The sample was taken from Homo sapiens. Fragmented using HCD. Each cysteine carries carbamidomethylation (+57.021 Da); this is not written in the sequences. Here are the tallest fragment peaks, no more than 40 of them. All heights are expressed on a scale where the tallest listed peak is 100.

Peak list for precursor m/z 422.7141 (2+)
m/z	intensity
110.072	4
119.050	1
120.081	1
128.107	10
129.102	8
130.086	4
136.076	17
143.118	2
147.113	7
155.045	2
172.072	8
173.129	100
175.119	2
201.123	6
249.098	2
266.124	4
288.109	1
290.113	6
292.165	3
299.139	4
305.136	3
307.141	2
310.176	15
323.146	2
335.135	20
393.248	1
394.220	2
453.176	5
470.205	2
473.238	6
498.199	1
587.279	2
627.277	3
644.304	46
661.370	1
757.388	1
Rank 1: SIGNYYK [99%]
Mods: none
Chemical formula: C39H57N9O12
Calculated mass: 843.4127 Da
Precursor error: +1.2 ppm
Bonds covered: 6 of 6
From protein: Delta(24)-sterol reductase (DHCR24, Q15392)
Species: Homo sapiens
Residues the ladder does not order: none
What each peak is: y_1 at 147.113 | y_2 at 310.176 | y_3 at 473.238 | y_4 at 587.279 | y_5 at 644.304 | y_6 at 757.388 | b_2 at 201.123 | y_1-18 at 129.102 | y_1-17 at 130.086 | y_2-18 at 292.165 | y_5-17 at 627.277 | a_2 at 173.129 | GN internal at 172.072 | GNY internal at 335.135 | GNYY internal at 498.199 | imm Y at 136.076